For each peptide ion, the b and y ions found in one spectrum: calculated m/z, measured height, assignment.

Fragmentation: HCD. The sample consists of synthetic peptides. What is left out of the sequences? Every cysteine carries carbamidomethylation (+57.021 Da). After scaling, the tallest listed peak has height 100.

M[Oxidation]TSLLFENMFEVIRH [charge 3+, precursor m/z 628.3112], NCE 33
156.077 63 y1
249.090 45 b2
262.669 6 y4^2+
312.178 26 y2
327.190 5 y5^2+
336.122 7 b3
400.724 17 y6^2+
425.262 35 y3
449.206 9 b4
466.245 5 y7^2+
523.266 11 y8^2+
524.330 49 y4
562.291 14 b5
587.787 11 y9^2+
653.373 87 y5
661.322 40 y10^2+
709.359 12 b6
717.864 28 y11^2+
774.406 11 y12^2+
800.441 100 y6
817.922 8 y13^2+
838.401 8 b7
931.482 22 y7
952.444 9 b8
1045.525 28 y8
1174.567 23 y9
1321.636 19 y10

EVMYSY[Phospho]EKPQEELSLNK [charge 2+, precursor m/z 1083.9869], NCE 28
147.113 9 y1
229.118 29 b2
261.156 37 y2
360.159 21 b3
374.240 16 y3
461.272 31 y4
523.222 4 b4
574.356 15 y5
703.398 11 y6
779.363 11 y12^2+
822.879 20 y13^2+
832.441 4 y7
853.284 3 b6
904.411 36 y14^2+
969.931 34 y15^2+
982.326 12 b7
1057.552 100 y9
1110.421 13 b8
1185.647 24 y10
1314.690 14 y11
1557.720 10 y12
1644.752 18 y13

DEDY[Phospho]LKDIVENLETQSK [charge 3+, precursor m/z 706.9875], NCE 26
147.113 29 y1
245.077 43 b2
410.214 8 y7^2+
463.251 40 y4
536.715 17 b8^2+
586.250 11 b9^2+
592.294 75 y5
603.133 10 b4
705.378 45 y6
707.792 29 b11^2+
758.914 17 y13^2+
764.334 27 b12^2+
819.421 66 y7
880.429 12 y14^2+
937.943 100 y15^2+
948.463 87 y8
959.339 13 b7
1072.423 59 b8
1171.492 15 b9
1414.577 13 b11

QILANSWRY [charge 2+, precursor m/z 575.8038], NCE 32
182.081 8 y1
242.150 14 b2
355.234 4 b3
485.267 9 b8^2+
524.262 9 y3
611.294 21 y4
725.337 43 y5
796.374 71 y6
909.458 100 y7
1022.542 5 y8

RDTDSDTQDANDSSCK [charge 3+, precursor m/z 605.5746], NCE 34
147.113 6 y1
307.143 17 y2
394.175 6 y3
396.162 15 b7^2+
481.208 33 y4
488.210 38 b4
575.242 25 b5
596.234 20 y5
690.269 100 b6
710.277 28 y6
711.274 4 b13^2+
781.315 25 y7
791.317 26 b7
896.341 37 y8
919.375 5 b8
1034.402 16 b9

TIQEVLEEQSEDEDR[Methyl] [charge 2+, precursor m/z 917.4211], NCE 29
189.135 9 y1
215.139 8 b2
343.198 26 b3
472.240 37 b4
548.231 8 y4
571.309 13 b5
764.306 31 y6
810.355 9 y13^2+
892.364 28 y7
1021.407 52 y8
1150.449 82 y9
1263.534 100 y10
1362.602 28 y11
1491.645 24 y12